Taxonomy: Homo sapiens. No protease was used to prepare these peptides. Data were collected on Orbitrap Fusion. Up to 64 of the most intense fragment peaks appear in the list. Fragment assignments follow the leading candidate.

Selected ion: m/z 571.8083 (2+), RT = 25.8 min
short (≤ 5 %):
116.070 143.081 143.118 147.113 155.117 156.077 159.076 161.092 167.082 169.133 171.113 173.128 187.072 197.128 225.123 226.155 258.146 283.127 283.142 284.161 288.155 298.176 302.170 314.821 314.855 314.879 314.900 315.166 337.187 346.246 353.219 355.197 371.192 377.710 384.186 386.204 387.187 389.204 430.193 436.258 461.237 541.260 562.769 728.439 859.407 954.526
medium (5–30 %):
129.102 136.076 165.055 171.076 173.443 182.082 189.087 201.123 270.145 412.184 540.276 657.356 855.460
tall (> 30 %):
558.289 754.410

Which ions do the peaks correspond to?
147.11 -> y1, 461.24 -> y4, 558.29 -> y5, 657.36 -> y6, 754.41 -> y7, 377.71 -> y7 2+, 855.46 -> y8, 954.53 -> y9, 189.09 -> b2, 288.16 -> b3, 389.20 -> b4, 129.10 -> y1-H2O, 258.15 -> y2-H2O, 386.20 -> y3-H2O, 387.19 -> y3-NH3, 540.28 -> y5-H2O, 541.26 -> y5-NH3, 171.08 -> b2-H2O, 270.15 -> b3-H2O, 371.19 -> b4-H2O, 161.09 -> a2, 169.13 -> internal-PV-CO, 173.13 -> internal-TV-CO, 197.13 -> internal-PV, 201.12 -> internal-TV, 283.14 -> internal-PGQ, 284.16 -> internal-TVT-H2O, 298.18 -> internal-VTP, 302.17 -> internal-TVT, 412.18 -> internal-PGQE

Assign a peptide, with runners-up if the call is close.
STVTPVPGQEK - 0.99

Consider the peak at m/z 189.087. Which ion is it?
The m/z 189.087 peak is b2, meaning the first 2 residues (ST), charge 1+.